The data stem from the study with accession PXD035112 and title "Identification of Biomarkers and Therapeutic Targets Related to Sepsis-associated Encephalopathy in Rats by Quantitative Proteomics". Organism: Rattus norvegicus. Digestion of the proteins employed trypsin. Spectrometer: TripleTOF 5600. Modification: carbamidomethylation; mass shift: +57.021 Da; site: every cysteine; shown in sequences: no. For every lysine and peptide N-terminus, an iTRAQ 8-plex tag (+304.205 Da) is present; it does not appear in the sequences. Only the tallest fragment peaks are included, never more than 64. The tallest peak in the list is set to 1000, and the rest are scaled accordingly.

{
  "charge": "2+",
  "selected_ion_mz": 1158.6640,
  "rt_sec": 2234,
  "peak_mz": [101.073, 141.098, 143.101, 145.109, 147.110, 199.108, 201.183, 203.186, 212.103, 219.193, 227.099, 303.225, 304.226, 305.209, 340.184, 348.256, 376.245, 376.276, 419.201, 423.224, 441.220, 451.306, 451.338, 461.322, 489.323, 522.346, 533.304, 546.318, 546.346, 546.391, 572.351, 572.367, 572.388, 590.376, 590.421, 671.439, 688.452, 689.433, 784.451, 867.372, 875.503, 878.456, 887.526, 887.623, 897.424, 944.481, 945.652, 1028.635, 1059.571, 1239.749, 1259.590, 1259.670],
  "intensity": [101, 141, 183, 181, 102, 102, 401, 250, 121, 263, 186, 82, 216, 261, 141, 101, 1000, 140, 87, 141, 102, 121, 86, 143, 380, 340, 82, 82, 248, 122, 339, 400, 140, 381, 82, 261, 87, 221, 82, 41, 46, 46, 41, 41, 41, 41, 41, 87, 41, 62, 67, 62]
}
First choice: ALTVPELTQQM(+15.99)FDAK
Chance of being right: 90%
Next best: nothing close
Mods: oxidation on M11; Calculated mass: 2315.2656 Da; Precursor error: +20.6 ppm; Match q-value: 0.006
Peak identities: cleaved tag at 305.209, internal PEL at 340.184, a1 at 348.256, b1 at 376.245, y1 at 451.306, b2 at 489.323, y2 at 522.346, b3-H2O at 572.367, b3 at 590.376, b4-H2O at 671.439, b4 at 689.433, y4 at 784.451, b7 at 1028.635, b9-H2O at 1239.749